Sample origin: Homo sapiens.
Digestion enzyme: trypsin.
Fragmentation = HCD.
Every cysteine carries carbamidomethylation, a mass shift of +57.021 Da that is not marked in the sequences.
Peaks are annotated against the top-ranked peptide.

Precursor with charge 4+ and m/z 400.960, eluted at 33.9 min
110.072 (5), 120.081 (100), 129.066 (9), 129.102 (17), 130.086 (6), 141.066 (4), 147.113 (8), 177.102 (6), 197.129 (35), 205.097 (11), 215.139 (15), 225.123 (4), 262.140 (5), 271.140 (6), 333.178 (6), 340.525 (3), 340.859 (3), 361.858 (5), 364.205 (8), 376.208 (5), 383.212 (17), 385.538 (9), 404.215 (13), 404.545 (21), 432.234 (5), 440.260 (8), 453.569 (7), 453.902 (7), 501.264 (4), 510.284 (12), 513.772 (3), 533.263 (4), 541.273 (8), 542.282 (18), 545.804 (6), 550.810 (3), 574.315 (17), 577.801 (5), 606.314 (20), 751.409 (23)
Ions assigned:
- y1, 147.113
- y2, 262.140
- y3, 333.178
- y4, 404.215
- y5, 541.273
- y5 2+, 271.140
- y7, 751.409
- y7 2+, 376.208
- y8 2+, 440.260
- y9 2+, 513.772
- y10 2+, 542.282
- y10 3+, 361.858
- y11 2+, 577.801
- y11 3+, 385.538
- y12 2+, 606.314
- y12 3+, 404.545
- y13 3+, 453.569
- y1-H2O, 129.102
- y1-NH3, 130.086
- y10-CH4SO 2+, 510.284
- y11-CH4SO 2+, 545.804
- y12-CH4SO 2+, 574.315
- b2-H2O, 225.123
- a2, 215.139
- int(GA), 129.066
- int(FG-CO), 177.102
- int(FG), 205.097
- immonium H, 110.072
- immonium F, 120.081
- y13 3+ isotope, 453.902
Possible sequences:
#1 ELFGAGM(ox)KPIHAADK (secure, 99%)
Molecular formula: C71H113N19O21S; Bonds covered: 12 of 14; Source protein: CCR4-NOT transcription complex subunit 6-like (CNOT6L, Q96LI5); Location: 337-351; Species: Homo sapiens; Neutral mass: 1599.811 Da; Order taken from the database: E1-L2, P9-I10